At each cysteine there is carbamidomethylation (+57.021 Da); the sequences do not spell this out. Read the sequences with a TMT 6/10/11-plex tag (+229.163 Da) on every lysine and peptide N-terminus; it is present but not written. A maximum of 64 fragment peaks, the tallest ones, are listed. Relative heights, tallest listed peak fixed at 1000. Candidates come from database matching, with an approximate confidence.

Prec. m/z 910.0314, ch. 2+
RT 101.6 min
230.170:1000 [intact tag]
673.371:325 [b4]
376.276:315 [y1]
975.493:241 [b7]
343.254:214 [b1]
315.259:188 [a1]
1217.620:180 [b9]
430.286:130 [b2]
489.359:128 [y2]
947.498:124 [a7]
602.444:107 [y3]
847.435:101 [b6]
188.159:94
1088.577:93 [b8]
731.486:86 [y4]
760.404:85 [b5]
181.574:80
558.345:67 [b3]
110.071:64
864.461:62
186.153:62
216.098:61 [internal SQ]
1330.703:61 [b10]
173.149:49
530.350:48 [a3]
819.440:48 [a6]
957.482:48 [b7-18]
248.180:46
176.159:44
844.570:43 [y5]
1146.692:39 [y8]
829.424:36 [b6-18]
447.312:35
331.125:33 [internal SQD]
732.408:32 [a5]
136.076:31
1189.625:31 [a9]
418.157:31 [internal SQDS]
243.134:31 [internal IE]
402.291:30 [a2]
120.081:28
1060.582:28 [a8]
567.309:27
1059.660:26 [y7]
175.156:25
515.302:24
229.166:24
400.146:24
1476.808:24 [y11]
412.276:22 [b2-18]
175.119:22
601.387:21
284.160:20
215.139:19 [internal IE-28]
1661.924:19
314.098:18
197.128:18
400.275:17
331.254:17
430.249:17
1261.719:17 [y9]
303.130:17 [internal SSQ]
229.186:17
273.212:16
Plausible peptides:
- LSQDSSQIELLK	0.99
Modifications: only the fixed ones | Elemental formula: C74[13C]8H141N17[15N]2O26 | Monoisotopic mass: 1818.0504 Da | Precursor mass error: -1.2 ppm | Intensity explained: 82%

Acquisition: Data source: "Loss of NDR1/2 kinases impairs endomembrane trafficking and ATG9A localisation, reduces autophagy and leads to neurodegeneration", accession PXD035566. The biological material was derived from Mus musculus. The sample: strain: C57BL/6J background; material: hippocampus; time: postnatal day 20; extract: total proteome (phospho-enrichment flow-through), high-pH reversed-phase fraction; tmt mix: 5 control and 5 Ndr1/2 double knockout hippocampi; fraction: high-pH fraction 4. The protein sample was treated with trypsin for digestion. Fragmentation was carried out by HCD, with Orbitrap Eclipse as the instrument.